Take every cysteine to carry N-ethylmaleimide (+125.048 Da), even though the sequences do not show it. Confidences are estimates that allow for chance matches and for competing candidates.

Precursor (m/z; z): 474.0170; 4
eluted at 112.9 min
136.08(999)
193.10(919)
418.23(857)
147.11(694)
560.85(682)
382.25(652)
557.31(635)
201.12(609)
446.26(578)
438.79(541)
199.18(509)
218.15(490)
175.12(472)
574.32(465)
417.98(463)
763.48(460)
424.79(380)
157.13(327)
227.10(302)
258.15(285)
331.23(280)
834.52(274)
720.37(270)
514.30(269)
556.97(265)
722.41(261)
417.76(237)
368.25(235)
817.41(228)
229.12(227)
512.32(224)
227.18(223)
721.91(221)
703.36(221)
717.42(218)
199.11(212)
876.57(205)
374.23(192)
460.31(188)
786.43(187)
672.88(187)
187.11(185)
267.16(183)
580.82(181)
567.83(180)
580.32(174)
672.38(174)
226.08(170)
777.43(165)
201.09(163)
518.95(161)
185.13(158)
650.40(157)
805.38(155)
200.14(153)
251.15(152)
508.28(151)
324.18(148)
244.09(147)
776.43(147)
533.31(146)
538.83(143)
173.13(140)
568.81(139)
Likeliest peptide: VKHLTALLAENEQDLAK (prob. 99%)
PTMs: none
Elemental formula: C83H141N23O27
Calculated mass: 1892.0367 Da
Explained intensity: 30%
Precursor neutral mass: 1892.039 Da
Stretches of unproven order: V1-A6, A9-E10
Assigned peaks:
147.11: y1
218.15: y2
331.23: y3
446.26: y4
574.32: y5
703.36: y6
817.41: y7
650.40: b6
763.48: b7
382.25: b7(2+)
876.57: b8
438.79: b8(2+)
538.83: b10(2+)
200.14: y2-H2O
201.12: y2-NH3

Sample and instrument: The biological material was derived from Drosophila melanogaster. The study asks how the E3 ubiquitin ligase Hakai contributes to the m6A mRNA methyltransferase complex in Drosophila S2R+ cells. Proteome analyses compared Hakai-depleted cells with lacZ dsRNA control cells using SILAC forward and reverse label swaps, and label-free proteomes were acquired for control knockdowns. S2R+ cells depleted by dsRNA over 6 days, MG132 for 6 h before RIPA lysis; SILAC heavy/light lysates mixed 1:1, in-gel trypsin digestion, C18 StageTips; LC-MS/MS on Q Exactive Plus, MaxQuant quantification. Sample details: strain: S2R+; material: cells; genotype: control knockdown (lacZ dsRNA). Peptides were produced with trypsin as the protease. Peptides were fragmented with HCD and the spectra were recorded on Q Exactive Plus.